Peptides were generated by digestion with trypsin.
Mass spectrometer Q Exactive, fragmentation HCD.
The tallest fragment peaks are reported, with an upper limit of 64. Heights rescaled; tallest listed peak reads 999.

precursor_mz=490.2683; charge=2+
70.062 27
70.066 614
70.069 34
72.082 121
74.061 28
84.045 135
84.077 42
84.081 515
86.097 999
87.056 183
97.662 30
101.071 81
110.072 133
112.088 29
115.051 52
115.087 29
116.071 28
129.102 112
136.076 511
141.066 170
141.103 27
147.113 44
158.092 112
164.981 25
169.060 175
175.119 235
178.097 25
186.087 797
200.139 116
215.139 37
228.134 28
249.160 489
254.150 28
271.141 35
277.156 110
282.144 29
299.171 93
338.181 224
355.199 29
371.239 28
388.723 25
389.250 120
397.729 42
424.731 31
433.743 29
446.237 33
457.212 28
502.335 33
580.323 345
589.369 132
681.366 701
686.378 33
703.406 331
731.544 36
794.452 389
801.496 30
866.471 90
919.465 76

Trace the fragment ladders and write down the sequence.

At charge 2+, a precursor m/z of 490.2683 gives a neutral mass of 978.522 Da.

y ladder, read from the C-terminal end, beginning with water plus a proton (19.018):
y1 175.119: +156.101 = R
y2 338.181: +163.062 = Y
y? 580.323: +242.142 = a gap (could be E + L/I, or K + N, in either order)
y? 681.366: +101.043 = T
y? 794.452: +113.086 = L/I
From the last y ion to the whole peptide (MH+): 185.08 = a gap (could be A + N, or G + Q, in either order)

b series, read from the N-terminus, beginning at a proton (1.007):
b2 186.087: +185.080 = a gap (could be A + N, or G + Q, in either order)
b3 299.171: +113.084 = L/I

Sequence with mass gaps: <gap 185.080>LT<gap 242.142>YR. Any L could be I.

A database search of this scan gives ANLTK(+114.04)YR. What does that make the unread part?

185.080 Da is AN, whose residues add up to 185.080.
242.142 Da is K(+114.04), whose residues add up to 242.138.
Calculated mass 978.525 Da; observed 978.522 Da.

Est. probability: 0.99
Assigned peaks:
86.097 immonium L/I
186.087 b2
681.366 y4
136.076 immonium Y
794.452 y5
580.323 y3
175.119 y1
338.181 y2
87.056 immonium N
169.060 b2-NH3
200.139 internal NL-CO
158.092 a2
299.171 b3
397.729 y5^2+
215.139 internal LT
446.237 y6-NH3^2+
112.088 immonium R-NH3
282.144 b3-NH3
74.061 immonium T
228.134 internal NL
388.723 y5-H2O^2+